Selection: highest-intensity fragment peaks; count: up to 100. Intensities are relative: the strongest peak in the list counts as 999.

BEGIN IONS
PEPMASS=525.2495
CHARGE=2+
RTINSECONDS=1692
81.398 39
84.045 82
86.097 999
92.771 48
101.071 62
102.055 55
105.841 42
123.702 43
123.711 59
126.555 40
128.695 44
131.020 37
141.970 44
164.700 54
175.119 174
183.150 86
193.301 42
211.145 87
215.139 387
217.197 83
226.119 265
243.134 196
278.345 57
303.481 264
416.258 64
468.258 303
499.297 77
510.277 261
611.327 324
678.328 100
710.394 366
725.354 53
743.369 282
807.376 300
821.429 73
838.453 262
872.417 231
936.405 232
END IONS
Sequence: IEEDM[Oxidation]QLR, 0.99
Formula: C42H72N12O17S
Theoretical neutral mass: 1048.4859 Da
Mass error: -1.4 ppm
Protein: Ceramide transfer protein (cert, Q9Y128)
Residues whose order the peaks leave open: D4-M5, Q6-L7
What each peak is: imm. E-H2O = 84.045, imm. L/I = 86.097, imm. Q = 101.071, imm. E = 102.055, y1 = 175.119, a2 = 215.139, b2 = 243.134, y3 = 416.258, y4-CH4SO = 499.297, y5 = 678.328, y6-CH4SO = 743.369, y6 = 807.376, y7-CH4SO = 872.417, y7 = 936.405

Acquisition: The analysed material came from Drosophila melanogaster. Proteins were digested with trypsin. Instrument: Q Exactive HF, HCD.